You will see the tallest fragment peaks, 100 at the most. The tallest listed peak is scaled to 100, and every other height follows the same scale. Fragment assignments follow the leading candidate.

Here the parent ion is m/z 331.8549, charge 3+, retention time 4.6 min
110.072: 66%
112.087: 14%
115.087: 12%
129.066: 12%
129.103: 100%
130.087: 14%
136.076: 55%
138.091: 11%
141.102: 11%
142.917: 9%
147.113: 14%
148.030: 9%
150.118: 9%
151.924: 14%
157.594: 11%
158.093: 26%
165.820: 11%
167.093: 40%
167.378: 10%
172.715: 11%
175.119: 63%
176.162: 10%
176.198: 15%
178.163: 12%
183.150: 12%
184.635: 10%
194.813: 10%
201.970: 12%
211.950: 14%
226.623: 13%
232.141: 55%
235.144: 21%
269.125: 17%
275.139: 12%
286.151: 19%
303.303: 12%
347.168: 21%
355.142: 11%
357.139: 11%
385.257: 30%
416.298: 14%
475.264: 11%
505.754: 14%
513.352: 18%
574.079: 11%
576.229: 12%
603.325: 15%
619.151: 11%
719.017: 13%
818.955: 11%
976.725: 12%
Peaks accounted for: 112.087 [imm R-NH3]; 136.076 [imm Y]; 158.093 [y1-NH3]; 175.119 [y1]; 232.141 [y2]; 275.139 [b2-NH3]; 347.168 [y3]; 475.264 [y4]; 603.325 [y5]
Plausible peptides:
- KYVQKDGR (99%)
PTMs: none; Molecular formula: C43H72N14O13; Intensity explained: 28%; Bonds covered: 5 of 7; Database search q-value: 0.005; Source protein: Four and a half LIM domains protein 1 (Fhl1, P97447); Protein positions: 18-25; Order taken from the database: K1-V3

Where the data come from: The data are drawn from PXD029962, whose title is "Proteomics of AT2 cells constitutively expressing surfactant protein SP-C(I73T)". This one is from Mus musculus. For digestion, trypsin was used. For these measurements the instrument was Q Exactive HF and fragmentation was done by HCD.